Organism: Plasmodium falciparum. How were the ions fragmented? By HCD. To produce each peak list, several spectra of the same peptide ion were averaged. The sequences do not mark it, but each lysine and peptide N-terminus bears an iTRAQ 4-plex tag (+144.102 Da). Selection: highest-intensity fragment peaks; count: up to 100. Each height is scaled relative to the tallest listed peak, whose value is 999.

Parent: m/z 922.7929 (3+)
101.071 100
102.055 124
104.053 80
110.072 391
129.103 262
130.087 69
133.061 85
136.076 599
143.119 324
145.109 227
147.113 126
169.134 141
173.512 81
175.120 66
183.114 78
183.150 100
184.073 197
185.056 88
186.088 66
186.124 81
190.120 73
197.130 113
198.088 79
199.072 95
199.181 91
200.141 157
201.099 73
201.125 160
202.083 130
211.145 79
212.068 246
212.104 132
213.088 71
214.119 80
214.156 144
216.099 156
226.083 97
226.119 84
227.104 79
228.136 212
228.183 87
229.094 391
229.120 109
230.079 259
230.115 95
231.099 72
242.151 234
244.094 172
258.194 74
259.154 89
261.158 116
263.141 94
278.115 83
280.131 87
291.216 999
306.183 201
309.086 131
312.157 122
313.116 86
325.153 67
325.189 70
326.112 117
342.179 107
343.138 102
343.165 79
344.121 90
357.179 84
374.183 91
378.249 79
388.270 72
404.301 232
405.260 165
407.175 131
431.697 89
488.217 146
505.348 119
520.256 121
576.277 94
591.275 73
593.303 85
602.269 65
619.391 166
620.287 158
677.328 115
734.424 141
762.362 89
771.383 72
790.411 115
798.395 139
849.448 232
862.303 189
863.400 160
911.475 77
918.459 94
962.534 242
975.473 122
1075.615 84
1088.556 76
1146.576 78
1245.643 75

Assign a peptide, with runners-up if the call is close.
M[+15.9949]DINNNILNNNNM[+15.9949]ILDDNTIK
Probability: 99%

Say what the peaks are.
imm. M (104.053) | tag ion (145.109) | y1 (291.216) | y2 (404.301) | b2 (407.175) | y3 (505.348) | b3 (520.256) | y4 (619.391) | y5 (734.424) | b6-CH4SO (798.395) | y6 (849.448) | b7-CH4SO (911.475) | y7 (962.534) | b7 (975.473) | y8 (1075.615) | b8 (1088.556)

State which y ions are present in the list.
y1, y2, y3, y4, y5, y6, y7 and y8.